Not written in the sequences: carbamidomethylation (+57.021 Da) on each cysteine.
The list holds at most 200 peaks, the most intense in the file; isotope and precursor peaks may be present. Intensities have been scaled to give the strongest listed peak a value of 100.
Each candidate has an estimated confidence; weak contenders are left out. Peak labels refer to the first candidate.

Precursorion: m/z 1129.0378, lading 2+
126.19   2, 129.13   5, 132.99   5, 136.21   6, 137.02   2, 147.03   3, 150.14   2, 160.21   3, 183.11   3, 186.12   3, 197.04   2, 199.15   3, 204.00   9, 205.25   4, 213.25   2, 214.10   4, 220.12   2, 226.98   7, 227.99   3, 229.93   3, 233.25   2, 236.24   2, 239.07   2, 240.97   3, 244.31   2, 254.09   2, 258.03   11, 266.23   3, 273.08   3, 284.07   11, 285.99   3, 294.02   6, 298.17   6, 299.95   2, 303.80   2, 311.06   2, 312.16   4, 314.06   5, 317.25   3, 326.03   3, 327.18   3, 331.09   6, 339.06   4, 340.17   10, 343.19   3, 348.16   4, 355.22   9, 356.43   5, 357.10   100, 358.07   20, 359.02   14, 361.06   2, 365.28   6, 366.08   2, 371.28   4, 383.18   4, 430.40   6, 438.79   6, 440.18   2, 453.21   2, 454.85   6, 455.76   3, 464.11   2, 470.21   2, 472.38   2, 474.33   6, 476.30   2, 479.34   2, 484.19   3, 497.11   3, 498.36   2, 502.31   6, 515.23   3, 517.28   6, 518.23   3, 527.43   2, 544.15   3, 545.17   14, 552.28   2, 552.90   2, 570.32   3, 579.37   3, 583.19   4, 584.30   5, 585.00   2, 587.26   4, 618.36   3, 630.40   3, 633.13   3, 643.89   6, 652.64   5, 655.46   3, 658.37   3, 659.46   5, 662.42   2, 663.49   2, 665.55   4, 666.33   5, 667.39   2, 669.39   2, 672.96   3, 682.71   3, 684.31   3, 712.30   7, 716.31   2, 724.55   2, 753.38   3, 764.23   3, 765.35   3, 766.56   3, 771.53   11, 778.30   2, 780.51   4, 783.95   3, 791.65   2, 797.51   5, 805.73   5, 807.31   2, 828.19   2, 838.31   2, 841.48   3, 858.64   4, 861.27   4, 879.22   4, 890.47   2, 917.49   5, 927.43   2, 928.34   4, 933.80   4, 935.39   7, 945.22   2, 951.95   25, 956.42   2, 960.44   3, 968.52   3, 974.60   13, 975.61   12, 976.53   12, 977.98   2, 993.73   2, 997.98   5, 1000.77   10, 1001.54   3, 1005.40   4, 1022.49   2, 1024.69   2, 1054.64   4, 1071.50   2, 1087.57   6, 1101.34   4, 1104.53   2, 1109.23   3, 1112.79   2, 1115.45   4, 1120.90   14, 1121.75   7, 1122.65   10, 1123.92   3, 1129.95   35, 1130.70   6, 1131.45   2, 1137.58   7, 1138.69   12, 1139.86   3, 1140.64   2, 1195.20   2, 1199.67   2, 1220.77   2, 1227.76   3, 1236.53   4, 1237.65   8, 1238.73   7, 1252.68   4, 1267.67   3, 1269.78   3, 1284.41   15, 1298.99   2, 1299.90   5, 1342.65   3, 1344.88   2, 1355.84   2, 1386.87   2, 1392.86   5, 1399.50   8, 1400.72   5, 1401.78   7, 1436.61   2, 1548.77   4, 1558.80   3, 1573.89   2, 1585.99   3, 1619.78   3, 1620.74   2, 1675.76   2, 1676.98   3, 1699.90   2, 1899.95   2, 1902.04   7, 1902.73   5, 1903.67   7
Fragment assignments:
147.03  y1
204.00  y2
317.25  y3
430.40  y4
630.40  y6
974.60  y9
1137.58  y10
1236.53  y11
1000.77  y18^2
258.03  b2
357.10  b3
583.19  b5
186.12  y2-H2O
339.06  b3-H2O
340.17  b3-NH3
132.99  a1
1120.90  precursor-NH3^2
358.07  b3 13C
Sequence: CPVPEGAFYVYPSCAELIGK
Confidence: very strong, 99%
Elemental formula: C103H153N23O30S2; Theoretical neutral mass: 2256.0595 Da; Matched intensity: 23%; Observed mass: 2256.061 Da; Stretches of unproven order: C1-P2, P4-E5, G6-Y9, P12-C14, A15-E16

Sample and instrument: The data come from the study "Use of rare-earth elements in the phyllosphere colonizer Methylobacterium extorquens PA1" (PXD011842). The sample was obtained from Methylorubrum extorquens PA1. Sample conditions: strain: PA1; material: bacterial cells. Proteins were proteolysed with trypsin. Instrument used: Orbitrap Fusion. Fragmentation used: HCD. Expect fragment mass errors of up to 0.5 m/z.